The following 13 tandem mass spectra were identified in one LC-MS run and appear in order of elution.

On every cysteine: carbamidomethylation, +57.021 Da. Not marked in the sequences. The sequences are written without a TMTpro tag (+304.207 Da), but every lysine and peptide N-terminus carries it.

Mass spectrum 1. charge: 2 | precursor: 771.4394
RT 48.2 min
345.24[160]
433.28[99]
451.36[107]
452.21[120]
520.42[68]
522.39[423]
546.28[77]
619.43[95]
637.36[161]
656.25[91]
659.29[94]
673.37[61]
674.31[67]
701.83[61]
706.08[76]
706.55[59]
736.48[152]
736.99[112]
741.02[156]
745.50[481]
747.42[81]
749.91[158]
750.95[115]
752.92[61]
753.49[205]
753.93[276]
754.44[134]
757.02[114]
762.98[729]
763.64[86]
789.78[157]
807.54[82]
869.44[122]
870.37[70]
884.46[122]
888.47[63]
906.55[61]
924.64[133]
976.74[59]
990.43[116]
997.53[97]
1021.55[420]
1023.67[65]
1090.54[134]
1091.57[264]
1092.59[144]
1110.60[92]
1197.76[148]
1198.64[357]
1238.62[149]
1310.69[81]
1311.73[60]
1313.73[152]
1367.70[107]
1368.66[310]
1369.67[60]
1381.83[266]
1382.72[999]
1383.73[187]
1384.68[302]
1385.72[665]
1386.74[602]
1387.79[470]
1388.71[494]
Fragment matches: 345.24 is y3, 433.28 is b1, 546.28 is b2, 1197.76 is b8, 1310.69 is b9, 1367.70 is b10, 1091.57 is y10-H2O, 659.29 is y6 or b3, 1092.59 is y10-H2O isotope, 1311.73 is b9 isotope
Possible sequences:
- QIIHSQADIGR	very likely
Theoretical neutral mass: 1540.8646 Da
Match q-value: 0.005
Order taken from the database: I3-D8

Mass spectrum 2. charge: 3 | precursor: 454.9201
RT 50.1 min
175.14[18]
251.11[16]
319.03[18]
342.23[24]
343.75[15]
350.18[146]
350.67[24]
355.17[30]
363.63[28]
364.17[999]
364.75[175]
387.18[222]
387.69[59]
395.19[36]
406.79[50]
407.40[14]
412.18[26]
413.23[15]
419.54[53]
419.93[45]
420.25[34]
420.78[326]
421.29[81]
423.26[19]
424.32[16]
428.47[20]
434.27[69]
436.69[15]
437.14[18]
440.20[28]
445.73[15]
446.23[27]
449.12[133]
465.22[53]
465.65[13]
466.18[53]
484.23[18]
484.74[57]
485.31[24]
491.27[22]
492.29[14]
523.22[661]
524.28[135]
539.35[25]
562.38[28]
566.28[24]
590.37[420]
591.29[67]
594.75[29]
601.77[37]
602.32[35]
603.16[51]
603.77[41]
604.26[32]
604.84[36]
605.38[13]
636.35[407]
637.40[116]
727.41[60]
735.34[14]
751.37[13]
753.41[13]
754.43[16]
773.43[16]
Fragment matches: 395.19 is y3, 523.22 is y5, 636.35 is y6, 773.43 is y7, 387.18 is y7^2+, 465.22 is y9^2+, 434.27 is b1, 491.27 is b2, 590.37 is b3, 727.41 is b4, 364.17 is b4^2+, 420.78 is b5^2+, 484.74 is b7^2+, 566.28 is b8^2+, 562.38 is a3, 524.28 is y5 isotope, 591.29 is b3 isotope, 637.40 is y6 isotope
Possible sequences:
- EGVHLGAYGR	near certain
Theoretical neutral mass: 1361.7376 Da
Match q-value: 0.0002
Order taken from the database: G6-A7, G9-R10

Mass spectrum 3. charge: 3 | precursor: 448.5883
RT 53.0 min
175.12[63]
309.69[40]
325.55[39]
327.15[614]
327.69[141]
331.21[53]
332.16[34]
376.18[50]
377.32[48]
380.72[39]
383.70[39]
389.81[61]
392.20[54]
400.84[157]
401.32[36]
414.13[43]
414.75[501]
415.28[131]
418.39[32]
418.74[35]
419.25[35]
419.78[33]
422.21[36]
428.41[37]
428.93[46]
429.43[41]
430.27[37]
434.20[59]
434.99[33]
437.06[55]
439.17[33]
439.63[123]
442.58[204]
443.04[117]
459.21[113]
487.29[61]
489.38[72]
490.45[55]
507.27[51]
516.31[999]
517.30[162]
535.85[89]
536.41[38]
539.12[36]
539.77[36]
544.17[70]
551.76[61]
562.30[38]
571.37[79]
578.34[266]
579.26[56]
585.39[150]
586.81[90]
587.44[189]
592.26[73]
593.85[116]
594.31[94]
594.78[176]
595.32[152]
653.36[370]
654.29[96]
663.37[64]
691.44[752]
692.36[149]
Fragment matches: 175.12 is y1, 331.21 is y3, 459.21 is y4, 516.31 is y5, 653.36 is y6, 327.15 is y6^2+, 383.70 is y7^2+, 392.20 is b1, 578.34 is b2, 691.44 is b3, 414.75 is b4^2+, 507.27 is b6^2+, 535.85 is b7^2+, 585.39 is b8^2+, 517.30 is y5 isotope, 579.26 is b2 isotope, 654.29 is y6 isotope, 692.36 is b3 isotope
Possible sequences:
- SWLHGQGVR	near certain
Theoretical neutral mass: 1342.7431 Da
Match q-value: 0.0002
Order taken from the database: none

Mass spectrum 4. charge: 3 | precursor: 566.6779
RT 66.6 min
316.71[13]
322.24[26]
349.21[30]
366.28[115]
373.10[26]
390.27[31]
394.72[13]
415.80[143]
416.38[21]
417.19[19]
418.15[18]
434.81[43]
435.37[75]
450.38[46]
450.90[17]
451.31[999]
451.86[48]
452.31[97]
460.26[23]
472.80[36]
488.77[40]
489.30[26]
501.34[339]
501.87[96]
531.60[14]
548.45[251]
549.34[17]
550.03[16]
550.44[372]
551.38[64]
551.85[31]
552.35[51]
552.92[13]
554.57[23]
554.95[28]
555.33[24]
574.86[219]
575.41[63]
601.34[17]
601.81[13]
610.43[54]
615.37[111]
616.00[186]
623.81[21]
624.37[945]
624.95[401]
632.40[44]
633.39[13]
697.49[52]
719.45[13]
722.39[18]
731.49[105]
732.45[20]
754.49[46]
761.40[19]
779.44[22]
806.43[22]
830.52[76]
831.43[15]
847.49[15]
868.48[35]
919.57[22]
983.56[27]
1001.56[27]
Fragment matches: 451.31 is y1, 550.44 is y2, 697.49 is y3, 754.49 is y4, 868.48 is y5, 434.81 is y5^2+, 632.40 is b3, 731.49 is b4, 366.28 is b4^2+, 830.52 is b5, 415.80 is b5^2+, 472.80 is b6^2+, 1001.56 is b7, 501.34 is b7^2+, 574.86 is b8^2+, 624.37 is b9^2+, 983.56 is b7-H2O, 615.37 is b3-NH3 or b9-H2O^2+, 551.38 is y2 isotope, 633.39 is b3 isotope, 732.45 is b4 isotope, 831.43 is b5 isotope
Possible sequences:
- QAQVVNGFVK	near certain
Theoretical neutral mass: 1697.0121 Da
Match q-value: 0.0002
Order taken from the database: Q1-Q3

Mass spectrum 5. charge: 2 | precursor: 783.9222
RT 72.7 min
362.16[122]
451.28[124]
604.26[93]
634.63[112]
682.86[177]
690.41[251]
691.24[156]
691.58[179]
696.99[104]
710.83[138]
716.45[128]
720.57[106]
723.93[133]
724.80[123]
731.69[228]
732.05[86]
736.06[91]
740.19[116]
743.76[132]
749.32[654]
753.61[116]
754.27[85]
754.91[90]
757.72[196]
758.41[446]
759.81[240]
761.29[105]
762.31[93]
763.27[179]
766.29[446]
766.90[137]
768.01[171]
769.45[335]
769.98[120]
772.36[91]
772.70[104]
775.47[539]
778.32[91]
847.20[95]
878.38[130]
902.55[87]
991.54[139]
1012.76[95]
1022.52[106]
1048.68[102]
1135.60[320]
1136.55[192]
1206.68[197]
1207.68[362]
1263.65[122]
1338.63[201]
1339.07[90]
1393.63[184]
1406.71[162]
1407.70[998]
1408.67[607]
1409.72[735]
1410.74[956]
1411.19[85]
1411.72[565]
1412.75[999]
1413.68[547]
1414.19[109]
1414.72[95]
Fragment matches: 778.32 is y6, 362.16 is b1, 690.41 is b5, 1135.60 is b9, 1206.68 is b10, 1136.55 is b9 isotope
Possible sequences:
- GASGLVSCVAWR	very likely
Theoretical neutral mass: 1565.8309 Da
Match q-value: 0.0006
Order taken from the database: A2-L5, S7-V9, W11-R12

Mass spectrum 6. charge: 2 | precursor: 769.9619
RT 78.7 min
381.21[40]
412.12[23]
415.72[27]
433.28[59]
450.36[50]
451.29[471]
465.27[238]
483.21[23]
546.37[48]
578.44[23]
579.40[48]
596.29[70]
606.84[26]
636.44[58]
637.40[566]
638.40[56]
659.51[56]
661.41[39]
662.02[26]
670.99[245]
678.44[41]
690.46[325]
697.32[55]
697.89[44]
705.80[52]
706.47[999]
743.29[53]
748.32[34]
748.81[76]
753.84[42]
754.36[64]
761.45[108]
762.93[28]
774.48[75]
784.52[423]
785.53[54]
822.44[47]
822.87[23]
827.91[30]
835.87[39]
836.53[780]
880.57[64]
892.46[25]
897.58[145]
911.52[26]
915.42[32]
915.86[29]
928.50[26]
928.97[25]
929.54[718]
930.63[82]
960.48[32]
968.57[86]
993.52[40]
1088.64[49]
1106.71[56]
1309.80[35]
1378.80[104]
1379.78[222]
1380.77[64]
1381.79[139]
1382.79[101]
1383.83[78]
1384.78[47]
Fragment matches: 451.29 is y1, 579.40 is y2, 880.57 is y4, 993.52 is y5, 1106.71 is y6, 546.37 is b2, 659.51 is b3, 774.48 is b4, 960.48 is b5
Possible sequences:
- QLLDWQK	very likely
Theoretical neutral mass: 1537.9114 Da
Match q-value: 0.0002
Order taken from the database: none

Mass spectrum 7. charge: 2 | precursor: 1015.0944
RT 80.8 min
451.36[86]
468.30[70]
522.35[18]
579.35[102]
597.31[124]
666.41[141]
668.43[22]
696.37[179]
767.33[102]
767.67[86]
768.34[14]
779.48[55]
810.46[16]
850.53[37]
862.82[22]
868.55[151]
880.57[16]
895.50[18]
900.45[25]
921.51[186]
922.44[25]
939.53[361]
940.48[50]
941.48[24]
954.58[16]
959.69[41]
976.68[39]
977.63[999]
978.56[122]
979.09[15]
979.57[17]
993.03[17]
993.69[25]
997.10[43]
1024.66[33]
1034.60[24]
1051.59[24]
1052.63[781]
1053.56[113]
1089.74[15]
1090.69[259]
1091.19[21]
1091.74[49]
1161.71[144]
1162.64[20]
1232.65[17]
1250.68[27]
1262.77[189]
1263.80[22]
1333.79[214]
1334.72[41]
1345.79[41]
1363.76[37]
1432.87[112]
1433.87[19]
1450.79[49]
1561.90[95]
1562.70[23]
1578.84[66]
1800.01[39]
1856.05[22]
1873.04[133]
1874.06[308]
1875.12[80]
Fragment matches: 451.36 is y1, 522.35 is y2, 666.41 is y4, 779.48 is y5, 880.57 is y6, 977.63 is y7, 1090.69 is y8, 1161.71 is y9, 1262.77 is y10, 1333.79 is y11, 1432.87 is y12, 1561.90 is y13, 468.30 is b1, 597.31 is b2, 696.37 is b3, 767.33 is b4, 868.55 is b5, 939.53 is b6, 1052.63 is b7, 1250.68 is b9, 1363.76 is b10, 1450.79 is b11, 1578.84 is b13, 959.69 is y7-H2O, 850.53 is b5-H2O, 921.51 is b6-H2O, 1034.60 is b7-H2O, 1232.65 is b9-H2O, 1345.79 is b10-H2O, 668.43 is a3, 1024.66 is a7, 579.35 is y3 or b2-H2O, 940.48 is b6 isotope, 978.56 is y7 isotope, 1053.56 is b7 isotope, 1162.64 is y9 isotope, 1263.80 is y10 isotope, 1334.72 is y11 isotope, 1433.87 is y12 isotope
Possible sequences:
- YEVATALPTLSGAK	near certain
Theoretical neutral mass: 2028.1752 Da
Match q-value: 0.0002
Order taken from the database: none

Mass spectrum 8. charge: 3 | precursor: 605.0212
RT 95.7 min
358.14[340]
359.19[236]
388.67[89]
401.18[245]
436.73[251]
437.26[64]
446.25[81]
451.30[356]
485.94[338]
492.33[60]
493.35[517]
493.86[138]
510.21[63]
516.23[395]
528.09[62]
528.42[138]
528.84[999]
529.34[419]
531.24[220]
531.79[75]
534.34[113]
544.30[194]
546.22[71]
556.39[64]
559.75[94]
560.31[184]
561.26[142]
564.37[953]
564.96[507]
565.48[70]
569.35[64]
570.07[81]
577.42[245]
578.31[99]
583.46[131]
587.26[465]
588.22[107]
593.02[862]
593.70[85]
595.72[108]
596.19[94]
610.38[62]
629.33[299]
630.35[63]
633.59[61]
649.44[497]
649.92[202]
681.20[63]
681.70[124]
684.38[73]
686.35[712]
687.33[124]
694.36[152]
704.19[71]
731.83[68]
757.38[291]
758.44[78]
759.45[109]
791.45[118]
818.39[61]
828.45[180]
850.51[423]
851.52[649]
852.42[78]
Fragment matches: 401.18 is y3, 516.23 is y4, 629.33 is y5, 686.35 is y6, 757.38 is y7, 828.45 is y8, 560.31 is b3, 759.45 is b5, 493.35 is b7^2+, 528.84 is b8^2+, 564.37 is b9^2+, 593.02 is b10^2+, 649.44 is b11^2+, 630.35 is y5 isotope, 687.33 is y6 isotope, 758.44 is y7 isotope
Possible sequences:
- LAAAQLLAAGLDPER	very likely
Theoretical neutral mass: 1812.0430 Da
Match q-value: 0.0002
Order taken from the database: L1-A3, A4-Q5, P13-R15

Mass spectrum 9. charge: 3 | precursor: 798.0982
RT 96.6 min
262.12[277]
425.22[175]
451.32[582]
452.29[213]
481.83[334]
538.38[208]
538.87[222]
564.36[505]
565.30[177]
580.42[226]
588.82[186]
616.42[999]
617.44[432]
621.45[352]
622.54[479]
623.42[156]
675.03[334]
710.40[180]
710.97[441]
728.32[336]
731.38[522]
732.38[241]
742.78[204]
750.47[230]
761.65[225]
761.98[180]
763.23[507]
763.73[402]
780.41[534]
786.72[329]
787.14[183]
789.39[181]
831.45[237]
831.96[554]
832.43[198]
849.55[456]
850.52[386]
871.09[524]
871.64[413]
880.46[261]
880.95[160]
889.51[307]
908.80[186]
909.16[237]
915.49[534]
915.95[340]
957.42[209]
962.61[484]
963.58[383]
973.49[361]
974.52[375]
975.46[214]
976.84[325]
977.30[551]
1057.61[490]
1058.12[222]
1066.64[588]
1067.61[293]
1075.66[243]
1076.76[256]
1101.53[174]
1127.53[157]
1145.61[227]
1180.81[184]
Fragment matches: 262.12 is y2, 616.42 is y6, 731.38 is y7, 973.49 is y9, 1101.53 is y11, 750.47 is b4, 849.55 is b5, 962.61 is b6, 1075.66 is b7, 675.03 is b10^2+, 710.40 is b11^2+, 831.96 is b13^2+, 538.38 is a2, 617.44 is y6 isotope, 732.38 is y7 isotope
Possible sequences:
- FNALVILTDGANQDPGSISR	near certain
Theoretical neutral mass: 2391.2719 Da
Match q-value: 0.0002
Order taken from the database: F1-L4, T8-D9, N12-Q13, P15-I18, S19-R20

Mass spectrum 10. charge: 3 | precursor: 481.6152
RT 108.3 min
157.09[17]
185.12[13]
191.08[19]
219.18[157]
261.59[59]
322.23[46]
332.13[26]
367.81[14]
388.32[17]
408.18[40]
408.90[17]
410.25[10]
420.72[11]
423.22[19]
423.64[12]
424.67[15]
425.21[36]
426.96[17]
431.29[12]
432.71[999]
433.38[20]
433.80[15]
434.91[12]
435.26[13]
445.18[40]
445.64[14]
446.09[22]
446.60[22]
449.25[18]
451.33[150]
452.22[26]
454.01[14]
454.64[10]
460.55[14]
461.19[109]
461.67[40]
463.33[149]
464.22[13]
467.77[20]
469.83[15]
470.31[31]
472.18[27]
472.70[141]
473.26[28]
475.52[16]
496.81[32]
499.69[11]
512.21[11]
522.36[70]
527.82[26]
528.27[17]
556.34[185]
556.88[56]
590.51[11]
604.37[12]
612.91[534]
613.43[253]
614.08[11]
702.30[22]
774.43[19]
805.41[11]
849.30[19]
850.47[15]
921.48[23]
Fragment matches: 451.33 is y1, 522.36 is y2, 921.48 is b6, 461.19 is b6^2+, 433.38 is y1-H2O
Possible sequences:
- ESLTDAAK	very likely
Theoretical neutral mass: 1441.8274 Da
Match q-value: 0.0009
Order taken from the database: E1-A6

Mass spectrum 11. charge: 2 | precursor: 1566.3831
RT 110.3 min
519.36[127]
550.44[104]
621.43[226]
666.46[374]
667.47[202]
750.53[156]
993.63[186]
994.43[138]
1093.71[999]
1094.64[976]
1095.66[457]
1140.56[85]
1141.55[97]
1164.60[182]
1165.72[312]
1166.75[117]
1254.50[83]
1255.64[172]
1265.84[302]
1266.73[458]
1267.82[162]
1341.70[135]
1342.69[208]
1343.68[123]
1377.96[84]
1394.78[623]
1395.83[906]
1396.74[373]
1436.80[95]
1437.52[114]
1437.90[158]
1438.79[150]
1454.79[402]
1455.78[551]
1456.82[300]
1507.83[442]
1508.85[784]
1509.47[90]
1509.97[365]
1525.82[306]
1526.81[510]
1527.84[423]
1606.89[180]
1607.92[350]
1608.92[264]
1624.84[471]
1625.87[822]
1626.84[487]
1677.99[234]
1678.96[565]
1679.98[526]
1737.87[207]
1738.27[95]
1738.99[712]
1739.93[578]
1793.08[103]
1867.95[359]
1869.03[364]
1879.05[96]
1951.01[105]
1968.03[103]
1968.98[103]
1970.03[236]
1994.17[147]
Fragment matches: 550.44 is y2, 621.43 is y3, 750.53 is y4, 1093.71 is y7, 1164.60 is y8, 1265.84 is y9, 1394.78 is y10, 1507.83 is y11, 1606.89 is y12, 1677.99 is y13, 519.36 is b2, 666.46 is b3, 993.63 is b6, 1140.56 is b7, 1341.70 is b9, 1454.79 is b10, 1525.82 is b11, 1624.84 is b12, 1737.87 is b13, 1968.03 is b15, 1436.80 is b10-H2O, 1437.90 is b10-NH3, 1951.01 is b15-NH3, 667.47 is b3 isotope, 994.43 is b6 isotope, 1438.79 is b10-NH3 isotope, 1968.98 is b15 isotope
Possible sequences:
- TLFPTEFNSIAVIETAPFVEAVK	near certain
Theoretical neutral mass: 3130.7451 Da
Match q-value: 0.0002
Order taken from the database: T1-L2, P4-E6, N8-S9, P17-V19, V22-K23

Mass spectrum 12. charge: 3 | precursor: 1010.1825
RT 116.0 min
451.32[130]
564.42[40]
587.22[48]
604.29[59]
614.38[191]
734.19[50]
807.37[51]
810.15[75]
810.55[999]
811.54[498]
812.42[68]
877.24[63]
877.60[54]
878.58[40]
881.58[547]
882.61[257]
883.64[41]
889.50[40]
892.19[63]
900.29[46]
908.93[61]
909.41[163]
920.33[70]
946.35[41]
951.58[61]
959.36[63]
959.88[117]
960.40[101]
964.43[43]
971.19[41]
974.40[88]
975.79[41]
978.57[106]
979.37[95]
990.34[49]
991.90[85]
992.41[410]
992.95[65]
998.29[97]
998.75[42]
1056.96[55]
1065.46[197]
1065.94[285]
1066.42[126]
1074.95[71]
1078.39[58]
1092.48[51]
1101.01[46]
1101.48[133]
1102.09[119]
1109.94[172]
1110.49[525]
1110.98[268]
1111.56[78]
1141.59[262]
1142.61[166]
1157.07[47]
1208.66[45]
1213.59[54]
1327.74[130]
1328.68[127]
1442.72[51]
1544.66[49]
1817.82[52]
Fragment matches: 451.32 is y1, 614.38 is y2, 810.55 is y4, 881.58 is y5, 877.60 is b6, 978.57 is b7, 1141.59 is b8, 1327.74 is b9, 1442.72 is b10, 909.41 is b14^2+, 959.88 is b15^2+, 1110.49 is b18^2+, 1065.46 is b17-H2O^2+, 1101.01 is b18-H2O^2+, 811.54 is y4 isotope, 882.61 is y5 isotope, 1142.61 is b8 isotope, 1328.68 is b9 isotope
Possible sequences:
- DISGSLTYWDTSDATTEAPVYK	very likely
Theoretical neutral mass: 3027.5210 Da
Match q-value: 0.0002
Order taken from the database: D1-L6, T11-A14, T16-E17, P19-V20

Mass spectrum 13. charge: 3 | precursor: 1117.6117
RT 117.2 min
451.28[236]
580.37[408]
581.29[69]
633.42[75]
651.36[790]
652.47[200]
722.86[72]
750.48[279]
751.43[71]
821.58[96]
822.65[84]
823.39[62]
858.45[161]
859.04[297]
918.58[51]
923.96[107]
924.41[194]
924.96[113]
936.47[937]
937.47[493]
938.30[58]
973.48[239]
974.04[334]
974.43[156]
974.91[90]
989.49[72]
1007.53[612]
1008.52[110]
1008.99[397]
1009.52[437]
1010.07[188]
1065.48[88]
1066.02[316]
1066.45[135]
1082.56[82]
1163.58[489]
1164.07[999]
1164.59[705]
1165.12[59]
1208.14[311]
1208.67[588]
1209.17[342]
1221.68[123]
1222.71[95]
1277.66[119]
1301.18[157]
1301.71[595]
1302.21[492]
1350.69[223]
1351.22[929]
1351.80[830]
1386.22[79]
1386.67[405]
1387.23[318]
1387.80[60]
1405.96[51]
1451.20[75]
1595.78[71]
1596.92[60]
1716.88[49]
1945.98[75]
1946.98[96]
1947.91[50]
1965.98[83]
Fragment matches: 451.28 is y1, 580.37 is y2, 651.36 is y3, 750.48 is y4, 821.58 is y5, 1007.53 is y7, 1221.68 is y9, 1405.96 is y11, 722.86 is b12^2+, 823.39 is b14^2+, 858.45 is b15^2+, 924.41 is b16^2+, 1945.98 is b17, 973.48 is b17^2+, 1009.52 is b18^2+, 1066.02 is b19^2+, 1301.18 is b24^2+, 1350.69 is b25^2+, 1386.67 is b26^2+, 1451.20 is b27^2+, 633.42 is y3-H2O, 989.49 is y7-H2O, 1163.58 is b21-H2O^2+, 936.47 is y6 or b6, 1208.14 is y22^2+ or b22^2+, 581.29 is y2 isotope, 652.47 is y3 isotope, 751.43 is y4 isotope, 1008.52 is y7 isotope, 1222.71 is y9 isotope, 1946.98 is b17 isotope
Possible sequences:
- SDVCAVPAAGIVAEAMVALTLADAVAEK	very likely
Theoretical neutral mass: 3349.8122 Da
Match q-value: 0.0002
Order taken from the database: S1-V12, A13-E14, T20-L21, A22-D23

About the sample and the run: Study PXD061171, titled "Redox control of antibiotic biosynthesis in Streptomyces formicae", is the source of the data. organism=Streptomyces formicae. Sample details: material: whole-cell biomass; medium: SFM agar; time: 5 days growth. The proteins underwent trypsin digestion. The instrument in this experiment was Orbitrap Eclipse; ions were fragmented by CID. Fragments were measured at unit resolution, so match them within 0.5 m/z.